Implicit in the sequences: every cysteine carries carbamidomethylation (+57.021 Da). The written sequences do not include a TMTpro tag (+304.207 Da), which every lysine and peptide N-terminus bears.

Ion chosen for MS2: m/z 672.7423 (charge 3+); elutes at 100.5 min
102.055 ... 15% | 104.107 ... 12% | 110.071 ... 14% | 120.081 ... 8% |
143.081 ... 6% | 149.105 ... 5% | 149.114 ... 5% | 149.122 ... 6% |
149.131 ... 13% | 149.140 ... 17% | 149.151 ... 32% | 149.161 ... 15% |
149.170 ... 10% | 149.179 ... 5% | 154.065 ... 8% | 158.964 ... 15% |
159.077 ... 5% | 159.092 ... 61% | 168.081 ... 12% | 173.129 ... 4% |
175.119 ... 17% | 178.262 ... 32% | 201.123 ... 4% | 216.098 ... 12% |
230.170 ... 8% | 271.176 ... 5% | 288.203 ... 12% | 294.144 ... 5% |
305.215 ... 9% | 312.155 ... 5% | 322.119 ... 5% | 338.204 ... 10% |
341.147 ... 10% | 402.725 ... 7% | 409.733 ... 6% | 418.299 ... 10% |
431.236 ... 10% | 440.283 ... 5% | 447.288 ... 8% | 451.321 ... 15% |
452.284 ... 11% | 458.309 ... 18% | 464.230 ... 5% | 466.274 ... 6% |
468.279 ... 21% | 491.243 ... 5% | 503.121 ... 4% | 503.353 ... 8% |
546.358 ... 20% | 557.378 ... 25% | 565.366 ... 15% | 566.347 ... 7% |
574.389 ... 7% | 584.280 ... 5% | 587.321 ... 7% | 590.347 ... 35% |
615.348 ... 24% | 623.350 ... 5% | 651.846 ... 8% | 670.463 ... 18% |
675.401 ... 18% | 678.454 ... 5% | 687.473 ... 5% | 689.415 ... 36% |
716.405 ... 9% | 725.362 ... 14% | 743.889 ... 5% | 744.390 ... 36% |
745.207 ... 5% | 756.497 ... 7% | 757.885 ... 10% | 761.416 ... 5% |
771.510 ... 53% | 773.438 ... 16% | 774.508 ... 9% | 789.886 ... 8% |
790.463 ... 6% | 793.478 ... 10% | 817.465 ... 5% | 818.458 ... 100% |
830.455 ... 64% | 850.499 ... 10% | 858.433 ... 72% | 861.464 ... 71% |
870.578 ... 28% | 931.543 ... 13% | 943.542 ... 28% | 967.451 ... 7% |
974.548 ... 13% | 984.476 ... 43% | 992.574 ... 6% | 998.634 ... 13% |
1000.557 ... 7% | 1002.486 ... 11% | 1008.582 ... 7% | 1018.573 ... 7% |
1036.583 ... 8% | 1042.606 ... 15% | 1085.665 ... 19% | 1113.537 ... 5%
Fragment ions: y1 175.119 | y2 288.203 | y4 458.309 | y5 557.378 | y6 670.463 | y7 771.510 | y8 870.578 | y9 998.634 | y10 1085.665 | b1 418.299 | b3 590.347 | b4 689.415 | b5 818.458 | b6 931.543 | b7 1018.573 | y2-NH3 271.176 | b7-H2O 1000.557 | a5 790.463 | Imm-E 102.055 | tag ion 305.215
Putative IDs:
1) IGDVEISQVTIVGIIR, 99%
Modified residues: only the fixed ones
Elemental formula: C84[13C]7H159N21[15N]2O27
Error: +4.9 ppm
Intensity explained: 29%
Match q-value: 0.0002
Protein match: Replication protein A 32 kDa subunit (Rpa2, Q62193)
Organism: Mus musculus
Precursor neutral mass: 2015.205 Da
Order not shown by the fragments: G2-D3, G13-I14

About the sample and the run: Sampled organism(s): Mus musculus. The sample: material: heart. The digesting enzyme was trypsin. For these measurements the instrument was Orbitrap Fusion Lumos and fragmentation was done by HCD.